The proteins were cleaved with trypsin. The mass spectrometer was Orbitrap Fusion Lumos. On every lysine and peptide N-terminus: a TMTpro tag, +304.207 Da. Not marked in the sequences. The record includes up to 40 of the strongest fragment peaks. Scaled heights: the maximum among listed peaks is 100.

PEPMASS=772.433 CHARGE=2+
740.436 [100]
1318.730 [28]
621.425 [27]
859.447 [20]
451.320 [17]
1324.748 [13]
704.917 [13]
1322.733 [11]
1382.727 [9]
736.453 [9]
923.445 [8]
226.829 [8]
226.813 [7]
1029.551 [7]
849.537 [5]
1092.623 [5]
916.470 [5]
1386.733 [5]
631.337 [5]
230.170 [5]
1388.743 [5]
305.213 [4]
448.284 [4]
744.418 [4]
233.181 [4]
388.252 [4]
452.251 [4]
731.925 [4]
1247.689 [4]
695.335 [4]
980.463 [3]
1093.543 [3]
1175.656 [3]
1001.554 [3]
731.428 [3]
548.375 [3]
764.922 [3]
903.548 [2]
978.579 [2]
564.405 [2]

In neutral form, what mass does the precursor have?
In daltons, 1542.851, from (m/z − 1.00728) × 2.

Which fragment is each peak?
740.436 p-64^2; 621.425 y3; 859.447 b5-64; 451.320 y1; 736.453 y4; 923.445 b5; 1029.551 b7-64; 849.537 y5; 1092.623 y7; 916.470 b6-64; 631.337 b3-64; 305.213 cleaved tag; 744.418 b4-64; 452.251 b1; 695.335 b3; 980.463 b6; 1093.543 b7; 978.579 y6; 564.405 y2

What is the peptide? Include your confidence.
M(ox)NELDGIK - 99%

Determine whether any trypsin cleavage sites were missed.
Count: 0.

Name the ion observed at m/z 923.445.
The signal at m/z 923.445 corresponds to b5, namely the first 5 residues (MNELD), charge 1+.